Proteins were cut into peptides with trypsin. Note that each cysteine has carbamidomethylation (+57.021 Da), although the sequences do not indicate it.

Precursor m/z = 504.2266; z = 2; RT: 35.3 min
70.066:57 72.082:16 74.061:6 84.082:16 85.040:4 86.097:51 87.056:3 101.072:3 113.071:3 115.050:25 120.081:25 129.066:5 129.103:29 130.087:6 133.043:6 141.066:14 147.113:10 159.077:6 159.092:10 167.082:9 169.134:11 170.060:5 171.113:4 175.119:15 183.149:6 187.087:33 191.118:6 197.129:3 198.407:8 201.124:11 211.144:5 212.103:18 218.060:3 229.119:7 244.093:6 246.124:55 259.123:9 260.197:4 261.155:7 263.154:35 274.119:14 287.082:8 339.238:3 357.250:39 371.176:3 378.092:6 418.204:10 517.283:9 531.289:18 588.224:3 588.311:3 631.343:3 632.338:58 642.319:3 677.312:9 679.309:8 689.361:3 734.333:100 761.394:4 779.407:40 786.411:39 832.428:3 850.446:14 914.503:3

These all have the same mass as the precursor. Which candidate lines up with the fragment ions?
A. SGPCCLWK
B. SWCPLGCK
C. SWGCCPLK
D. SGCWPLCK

Option: C; peptide: SWGCCPLK.

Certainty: very high, 99%
Identified fragments: {"imm P": 70.066, "imm K-NH3": 84.082, "imm L/I": 86.097, "y1-H2O": 129.103, "y1-NH3": 130.087, "imm C(cam)": 133.043, "y1": 147.113, "imm W": 159.092, "a2": 246.124, "y2": 260.197, "b2": 274.119, "y3-H2O": 339.238, "y3": 357.250, "internal-CPL": 371.176, "internal-GCC": 378.092, "y4": 517.283, "y5": 677.312, "y6": 734.333}
Another precursor seems to contribute: GTAFTLNER/2 at m/z 504.76, with b2 159.077, y1 175.119, y3 418.204, y4 531.289, y5 632.338, y6 779.407, y7 850.446